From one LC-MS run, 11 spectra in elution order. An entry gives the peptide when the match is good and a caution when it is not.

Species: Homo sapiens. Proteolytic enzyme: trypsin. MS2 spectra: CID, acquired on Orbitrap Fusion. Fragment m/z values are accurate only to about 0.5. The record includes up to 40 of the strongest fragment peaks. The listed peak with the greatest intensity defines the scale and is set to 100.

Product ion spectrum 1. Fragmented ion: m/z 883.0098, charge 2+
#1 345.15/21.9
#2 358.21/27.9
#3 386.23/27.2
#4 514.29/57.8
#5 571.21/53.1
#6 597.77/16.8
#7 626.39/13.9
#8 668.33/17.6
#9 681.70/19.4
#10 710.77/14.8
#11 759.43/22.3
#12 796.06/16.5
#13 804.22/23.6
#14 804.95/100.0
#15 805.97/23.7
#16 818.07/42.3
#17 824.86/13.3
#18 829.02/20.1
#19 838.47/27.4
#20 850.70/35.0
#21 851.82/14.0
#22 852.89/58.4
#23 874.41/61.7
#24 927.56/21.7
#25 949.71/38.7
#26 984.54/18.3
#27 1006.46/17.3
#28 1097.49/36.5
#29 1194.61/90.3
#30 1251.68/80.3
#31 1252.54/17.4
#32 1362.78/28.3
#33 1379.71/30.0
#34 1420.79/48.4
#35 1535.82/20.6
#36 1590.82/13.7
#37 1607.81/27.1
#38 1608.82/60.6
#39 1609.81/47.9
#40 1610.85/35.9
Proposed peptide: (tmt)-GVQGPP(ox)GPAGK(tmt)P(ox)GR
Assignment confidence: 0.75
Lower-ranked matches: none
Precursor neutral mass: 1764.005 Da
Identified fragments: 345.15: y3 | 759.43: y5 | 927.56: y7 | 984.54: y8 | 1097.49: y9 | 1194.61: y10 | 597.77: y10^2+ | 1251.68: y11 | 626.39: y11^2+ | 1379.71: y12 | 386.23: b2 | 514.29: b3 | 571.21: b4 | 668.33: b5 | 838.47: b7 | 1006.46: b9 | 1420.79: b11 | 1590.82: b13 | 796.06: b13^2+ | 1362.78: y12-17 | 358.21: a2 | 1252.54: y11 M+1

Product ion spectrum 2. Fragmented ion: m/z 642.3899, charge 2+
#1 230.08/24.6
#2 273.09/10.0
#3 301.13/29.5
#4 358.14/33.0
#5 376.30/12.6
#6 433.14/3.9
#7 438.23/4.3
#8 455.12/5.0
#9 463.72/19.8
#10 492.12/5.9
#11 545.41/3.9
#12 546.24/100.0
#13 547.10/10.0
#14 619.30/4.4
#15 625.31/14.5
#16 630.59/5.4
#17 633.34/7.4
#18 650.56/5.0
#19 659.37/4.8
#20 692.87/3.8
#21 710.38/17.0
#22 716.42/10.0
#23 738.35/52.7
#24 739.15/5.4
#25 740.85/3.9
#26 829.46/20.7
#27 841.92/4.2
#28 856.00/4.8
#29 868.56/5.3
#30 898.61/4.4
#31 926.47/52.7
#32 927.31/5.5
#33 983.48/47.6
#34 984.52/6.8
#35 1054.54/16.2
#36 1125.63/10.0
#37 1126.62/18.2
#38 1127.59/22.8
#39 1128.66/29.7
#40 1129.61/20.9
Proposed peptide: (tmt)-AGPP(ox)GLP(ox)GK(tmt)
Assignment confidence: 0.90
Lower-ranked matches: none
Explained intensity: 71%
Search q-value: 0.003
Precursor neutral mass: 1282.765 Da
Residues whose order the peaks leave open: none
Identified fragments: 376.30: y1 | 433.14: y2 | 546.24: y3 | 659.37: y4 | 716.42: y5 | 829.46: y6 | 926.47: y7 | 463.72: y7^2+ | 983.48: y8 | 301.13: b1 | 358.14: b2 | 455.12: b3 | 625.31: b5 | 738.35: b6 | 438.23: b3-17 | 273.09: a1 | 710.38: a6 | 633.34: prec-18^2+ | 547.10: y3 M+1 | 739.15: b6 M+1 | 927.31: y7 M+1 | 984.52: y8 M+1

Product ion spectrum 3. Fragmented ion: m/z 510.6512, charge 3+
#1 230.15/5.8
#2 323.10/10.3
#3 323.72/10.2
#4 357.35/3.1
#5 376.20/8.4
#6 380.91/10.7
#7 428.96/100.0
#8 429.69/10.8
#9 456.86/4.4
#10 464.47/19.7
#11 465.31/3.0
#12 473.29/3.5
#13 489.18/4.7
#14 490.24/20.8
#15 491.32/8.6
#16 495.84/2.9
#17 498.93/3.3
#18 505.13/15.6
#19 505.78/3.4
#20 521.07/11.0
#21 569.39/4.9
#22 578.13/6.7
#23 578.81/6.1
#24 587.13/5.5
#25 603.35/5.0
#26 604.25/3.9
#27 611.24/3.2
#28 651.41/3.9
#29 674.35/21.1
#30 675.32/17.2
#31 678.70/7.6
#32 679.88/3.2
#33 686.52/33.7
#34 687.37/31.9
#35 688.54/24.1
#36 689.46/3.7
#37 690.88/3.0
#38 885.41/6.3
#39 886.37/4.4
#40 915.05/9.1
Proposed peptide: (tmt)-RQ(deam)IIDAINK(tmt)
Assignment confidence: 0.95
Lower-ranked matches: none
Explained intensity: 46%
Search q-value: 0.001
Precursor neutral mass: 1528.932 Da
Residues whose order the peaks leave open: R1-D5
Identified fragments: 376.20: y1 | 490.24: y2 | 603.35: y3 | 674.35: y4 | 428.96: b5^2+ | 464.47: b6^2+ | 521.07: b7^2+ | 473.29: y2-17 | 885.41: y6-17 | 611.24: b3-17 | 491.32: y2 M+1 | 886.37: y6-17 M+1

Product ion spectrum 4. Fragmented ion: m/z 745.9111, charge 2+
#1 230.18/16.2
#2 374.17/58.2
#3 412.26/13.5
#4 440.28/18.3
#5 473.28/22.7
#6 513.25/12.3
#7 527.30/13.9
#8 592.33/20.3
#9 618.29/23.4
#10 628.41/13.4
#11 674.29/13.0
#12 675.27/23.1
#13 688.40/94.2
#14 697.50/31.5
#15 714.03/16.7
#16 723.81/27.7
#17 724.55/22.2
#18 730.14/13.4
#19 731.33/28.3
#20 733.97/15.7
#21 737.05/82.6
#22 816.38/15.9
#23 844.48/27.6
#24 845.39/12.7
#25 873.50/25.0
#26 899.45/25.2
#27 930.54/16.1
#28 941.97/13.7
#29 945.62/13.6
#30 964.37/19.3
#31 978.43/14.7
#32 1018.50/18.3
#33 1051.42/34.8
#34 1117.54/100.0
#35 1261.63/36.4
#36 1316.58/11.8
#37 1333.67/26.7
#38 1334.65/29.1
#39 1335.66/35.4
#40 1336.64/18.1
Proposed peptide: (tmt)-PISGFITGDQAR
Assignment confidence: 0.99
Lower-ranked matches: none
Explained intensity: 40%
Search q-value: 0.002
Precursor neutral mass: 1489.808 Da
Residues whose order the peaks leave open: P1-I2, G4-F5, G8-D9, Q10-A11
Identified fragments: 374.17: y3 | 964.37: y9 | 1051.42: y10 | 440.28: b2 | 527.30: b3 | 731.33: b5 | 844.48: b6 | 945.62: b7 | 1117.54: b9 | 1316.58: b11 | 412.26: a2 | 737.05: prec-18^2+ | 845.39: b6 M+1

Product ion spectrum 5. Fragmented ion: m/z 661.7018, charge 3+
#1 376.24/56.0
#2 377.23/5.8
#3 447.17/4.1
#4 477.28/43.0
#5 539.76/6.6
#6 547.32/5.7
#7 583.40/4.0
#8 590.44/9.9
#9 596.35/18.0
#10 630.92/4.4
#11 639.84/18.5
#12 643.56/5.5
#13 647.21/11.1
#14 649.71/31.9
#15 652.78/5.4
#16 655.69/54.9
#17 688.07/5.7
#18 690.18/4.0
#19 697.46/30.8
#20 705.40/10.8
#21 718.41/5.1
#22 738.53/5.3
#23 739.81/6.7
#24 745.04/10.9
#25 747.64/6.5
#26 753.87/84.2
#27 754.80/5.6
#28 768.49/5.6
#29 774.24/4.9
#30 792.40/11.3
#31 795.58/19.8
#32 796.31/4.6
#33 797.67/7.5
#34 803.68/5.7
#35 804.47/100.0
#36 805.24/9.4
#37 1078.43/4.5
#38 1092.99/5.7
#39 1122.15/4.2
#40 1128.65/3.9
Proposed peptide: NGGLGHMNIALLSDLTK(tmt)
Assignment confidence: 0.90
Lower-ranked matches: none
Explained intensity: 76%
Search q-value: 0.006
Precursor neutral mass: 1982.084 Da
Residues whose order the peaks leave open: N1-L11
Identified fragments: 376.24: y1 | 477.28: y2 | 590.44: y3 | 705.40: y4 | 792.40: y5 | 1078.43: b11 | 539.76: b11^2+ | 596.35: b12^2+ | 639.84: b13^2+ | 697.46: b14^2+ | 753.87: b15^2+ | 804.47: b16^2+ | 630.92: b13-18^2+ | 745.04: b15-18^2+ | 795.58: b16-18^2+ | 655.69: prec-18^3+ | 377.23: y1 M+1

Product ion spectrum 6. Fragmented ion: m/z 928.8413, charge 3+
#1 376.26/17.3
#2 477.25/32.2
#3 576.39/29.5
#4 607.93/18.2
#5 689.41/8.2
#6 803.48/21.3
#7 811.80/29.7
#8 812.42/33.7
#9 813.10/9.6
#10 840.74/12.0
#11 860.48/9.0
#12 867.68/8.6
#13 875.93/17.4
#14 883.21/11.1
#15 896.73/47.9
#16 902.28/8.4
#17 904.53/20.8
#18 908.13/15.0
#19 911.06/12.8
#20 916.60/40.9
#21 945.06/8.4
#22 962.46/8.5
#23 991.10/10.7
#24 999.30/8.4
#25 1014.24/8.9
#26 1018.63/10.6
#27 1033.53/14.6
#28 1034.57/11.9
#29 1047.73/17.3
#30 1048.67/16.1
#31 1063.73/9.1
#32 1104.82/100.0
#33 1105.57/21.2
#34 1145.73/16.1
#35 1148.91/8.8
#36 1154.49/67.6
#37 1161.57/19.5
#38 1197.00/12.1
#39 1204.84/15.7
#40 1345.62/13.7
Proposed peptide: (tmt)-NQM(ox)QIASTLLNYGAETNIVTK(tmt) isolated at M+1
Assignment confidence: 0.99
Lower-ranked matches: none
Explained intensity: 58%
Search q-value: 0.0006
Precursor neutral mass: 2783.502 Da (M+1 peak)
Residues whose order the peaks leave open: N1-I5, A6-L10, N11-Y12
Identified fragments: 376.26: y1 | 477.25: y2 | 576.39: y3 | 689.41: y4 | 803.48: y5 | 904.53: y6 | 1033.53: y7 | 1161.57: y9 | 962.46: y16^2+ | 860.48: b5 | 1345.62: b10 | 812.42: b12^2+ | 840.74: b13^2+ | 875.93: b14^2+ | 991.10: b16^2+ | 1104.82: b18^2+ | 1154.49: b19^2+ | 1204.84: b20^2+ | 1034.57: y7 M+1

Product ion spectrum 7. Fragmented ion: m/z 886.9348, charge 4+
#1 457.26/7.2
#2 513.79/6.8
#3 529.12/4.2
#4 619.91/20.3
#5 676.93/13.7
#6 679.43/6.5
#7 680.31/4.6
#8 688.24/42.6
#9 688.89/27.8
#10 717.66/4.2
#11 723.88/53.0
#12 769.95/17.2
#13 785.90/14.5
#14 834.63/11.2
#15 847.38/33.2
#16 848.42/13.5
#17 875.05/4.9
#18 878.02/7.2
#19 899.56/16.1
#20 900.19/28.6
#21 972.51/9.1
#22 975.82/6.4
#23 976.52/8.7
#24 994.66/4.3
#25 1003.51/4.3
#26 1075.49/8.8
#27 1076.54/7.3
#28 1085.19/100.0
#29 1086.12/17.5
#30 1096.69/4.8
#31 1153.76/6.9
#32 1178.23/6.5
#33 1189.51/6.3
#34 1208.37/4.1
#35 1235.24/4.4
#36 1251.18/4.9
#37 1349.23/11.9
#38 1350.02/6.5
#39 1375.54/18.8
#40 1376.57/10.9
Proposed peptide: (tmt)-STSGPGMPMNWPQFEEWNPDLPHTTTK(tmt) isolated at M+1
Assignment confidence: 0.99
Lower-ranked matches: none
Explained intensity: 79%
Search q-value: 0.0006
Precursor neutral mass: 3543.710 Da (M+1 peak)
Residues whose order the peaks leave open: S1-M7, P8-M9, P12-Q13, F14-E15, P19-D20, P22-H23, T24-K27
Identified fragments: 679.43: y4 | 457.26: y6^2+ | 513.79: y7^2+ | 619.91: y9^2+ | 676.93: y10^2+ | 769.95: y11^2+ | 834.63: y12^2+ | 972.51: y14^2+ | 1085.19: y16^2+ | 723.88: y16^3+ | 1178.23: y17^2+ | 785.90: y17^3+ | 1235.24: y18^2+ | 1349.23: y20^2+ | 900.19: y20^3+ | 847.38: b7 | 1075.49: b9 | 1189.51: b10 | 1375.54: b11 | 1003.51: b16^2+ | 1096.69: b17^2+ | 1153.76: b18^2+ | 688.24: b11^2+ or a6 | 848.42: b7 M+1 | 1076.54: b9 M+1 | 1376.57: b11 M+1

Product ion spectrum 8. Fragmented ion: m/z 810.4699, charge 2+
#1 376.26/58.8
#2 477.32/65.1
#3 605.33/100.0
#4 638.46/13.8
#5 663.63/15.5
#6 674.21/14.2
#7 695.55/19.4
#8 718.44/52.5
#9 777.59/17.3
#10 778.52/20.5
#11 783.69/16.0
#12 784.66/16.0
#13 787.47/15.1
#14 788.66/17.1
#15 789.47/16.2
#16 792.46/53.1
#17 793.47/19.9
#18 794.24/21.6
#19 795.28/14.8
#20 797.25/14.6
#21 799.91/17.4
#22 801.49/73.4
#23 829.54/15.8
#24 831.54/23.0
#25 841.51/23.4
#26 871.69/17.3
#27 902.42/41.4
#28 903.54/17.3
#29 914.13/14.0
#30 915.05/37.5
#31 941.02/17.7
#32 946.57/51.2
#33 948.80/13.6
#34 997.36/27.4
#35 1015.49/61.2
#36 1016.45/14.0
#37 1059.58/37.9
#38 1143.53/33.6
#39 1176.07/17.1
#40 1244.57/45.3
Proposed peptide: C(cam)VSTLLDLIQTK(tmt)
Assignment confidence: 0.99
Lower-ranked matches: none
Explained intensity: 58%
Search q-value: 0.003
Precursor neutral mass: 1618.925 Da
Residues whose order the peaks leave open: C1-L5
Identified fragments: 376.26: y1 | 477.32: y2 | 605.33: y3 | 718.44: y4 | 831.54: y5 | 946.57: y6 | 1059.58: y7 | 674.21: b6 | 902.42: b8 | 1015.49: b9 | 1143.53: b10 | 1244.57: b11 | 801.49: prec-18^2+ | 903.54: b8 M+1 | 1016.45: b9 M+1

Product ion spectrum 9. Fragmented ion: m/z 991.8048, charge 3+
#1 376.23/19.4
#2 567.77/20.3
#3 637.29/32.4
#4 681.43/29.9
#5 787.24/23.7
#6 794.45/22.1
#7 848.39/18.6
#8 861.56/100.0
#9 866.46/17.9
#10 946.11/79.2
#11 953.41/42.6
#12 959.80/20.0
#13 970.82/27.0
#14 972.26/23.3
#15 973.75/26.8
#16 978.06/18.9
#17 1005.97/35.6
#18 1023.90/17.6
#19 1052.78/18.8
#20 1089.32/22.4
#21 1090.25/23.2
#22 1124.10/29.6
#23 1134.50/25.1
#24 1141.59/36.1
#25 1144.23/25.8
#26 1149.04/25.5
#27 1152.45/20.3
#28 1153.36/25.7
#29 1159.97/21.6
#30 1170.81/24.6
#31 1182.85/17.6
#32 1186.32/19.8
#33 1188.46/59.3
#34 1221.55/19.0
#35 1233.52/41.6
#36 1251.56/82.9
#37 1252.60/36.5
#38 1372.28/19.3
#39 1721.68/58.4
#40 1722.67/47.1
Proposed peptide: (tmt)-NPMTNYTTVPQEFMDHSISPFMR isolated at M+1
Assignment confidence: 0.60
Lower-ranked matches: none
Precursor neutral mass: 2972.393 Da (M+1 peak)
Identified fragments: 637.29: y5 | 1089.32: y9 | 1721.68: y14 | 861.56: y14^2+ | 787.24: b5 | 1152.45: b8 | 1251.56: b9 | 1141.59: y19-18^2+ | 1134.50: b8-18 | 1233.52: b9-18 | 794.45: b12-18^2+ | 1159.97: b18-17^2+ or b18-18^2+ | 1252.60: b9 M+1 | 1722.67: y14 M+1

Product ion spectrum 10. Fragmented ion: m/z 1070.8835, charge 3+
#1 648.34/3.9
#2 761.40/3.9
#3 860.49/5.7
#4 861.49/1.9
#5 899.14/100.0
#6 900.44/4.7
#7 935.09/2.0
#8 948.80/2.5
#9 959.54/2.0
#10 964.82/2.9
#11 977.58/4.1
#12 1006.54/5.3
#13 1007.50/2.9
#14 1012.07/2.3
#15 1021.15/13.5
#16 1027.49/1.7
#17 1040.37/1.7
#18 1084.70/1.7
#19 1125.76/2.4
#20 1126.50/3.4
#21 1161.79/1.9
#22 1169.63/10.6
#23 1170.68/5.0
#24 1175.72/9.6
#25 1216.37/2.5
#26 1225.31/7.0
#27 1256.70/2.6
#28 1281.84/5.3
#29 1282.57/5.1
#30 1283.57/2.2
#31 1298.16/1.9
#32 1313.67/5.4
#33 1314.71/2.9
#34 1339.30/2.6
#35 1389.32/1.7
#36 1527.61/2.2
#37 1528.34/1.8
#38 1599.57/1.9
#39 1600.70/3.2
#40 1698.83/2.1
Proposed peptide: (tmt)-SAVEYNIFEGMEC(cam)HGSPLVVISQGK(tmt) isolated at M+1
Assignment confidence: 0.95
Lower-ranked matches: none
Explained intensity: 44%
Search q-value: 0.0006
Precursor neutral mass: 3209.629 Da (M+1 peak)
Residues whose order the peaks leave open: S1-I7, F8-E9, G10-H14, P17-L18, S22-K25
Identified fragments: 648.34: y4 | 761.40: y5 | 860.49: y6 | 959.54: y7 | 1169.63: y9 | 1256.70: y10 | 1313.67: y11 | 1006.54: b7 | 1282.57: b9 | 948.80: b14^2+ | 977.58: b15^2+ | 1021.15: b16^2+ | 1126.50: b18^2+ | 1175.72: b19^2+ | 1225.31: b20^2+ | 1281.84: b21^2+ | 1012.07: b16-18^2+ | 861.49: y6 M+1 | 1007.50: b7 M+1 | 1170.68: y9 M+1 | 1283.57: b9 M+1 | 1314.71: y11 M+1

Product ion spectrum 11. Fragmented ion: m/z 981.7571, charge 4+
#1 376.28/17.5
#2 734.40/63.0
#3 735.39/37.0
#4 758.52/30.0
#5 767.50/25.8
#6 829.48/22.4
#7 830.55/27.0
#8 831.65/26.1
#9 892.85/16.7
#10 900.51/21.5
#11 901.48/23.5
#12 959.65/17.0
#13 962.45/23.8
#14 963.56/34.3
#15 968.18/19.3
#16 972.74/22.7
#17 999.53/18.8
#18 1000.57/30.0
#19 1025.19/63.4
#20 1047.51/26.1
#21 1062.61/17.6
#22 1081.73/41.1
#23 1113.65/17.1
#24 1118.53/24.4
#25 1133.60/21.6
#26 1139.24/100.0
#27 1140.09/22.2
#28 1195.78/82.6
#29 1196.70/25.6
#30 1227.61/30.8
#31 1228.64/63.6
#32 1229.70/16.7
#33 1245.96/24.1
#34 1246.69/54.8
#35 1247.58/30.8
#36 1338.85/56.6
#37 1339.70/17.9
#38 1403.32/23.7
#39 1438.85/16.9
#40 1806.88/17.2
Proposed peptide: (tmt)-IESSSSQVAEGQTLDLNC(cam)LVAGQAHAQVTWHK(tmt) isolated at M+1
Assignment confidence: 0.80
Lower-ranked matches: none
Precursor neutral mass: 3922.999 Da (M+1 peak)
Identified fragments: 376.28: y1 | 968.18: y15^2+ | 1025.19: y16^2+ | 1081.73: y17^2+ | 1139.24: y18^2+ | 1195.78: y19^2+ | 1245.96: y20^2+ | 1338.85: y22^2+ | 892.85: y22^3+ | 1403.32: y23^2+ | 1438.85: y24^2+ | 959.65: y24^3+ | 1047.51: b8 | 1118.53: b9 | 767.50: b13^2+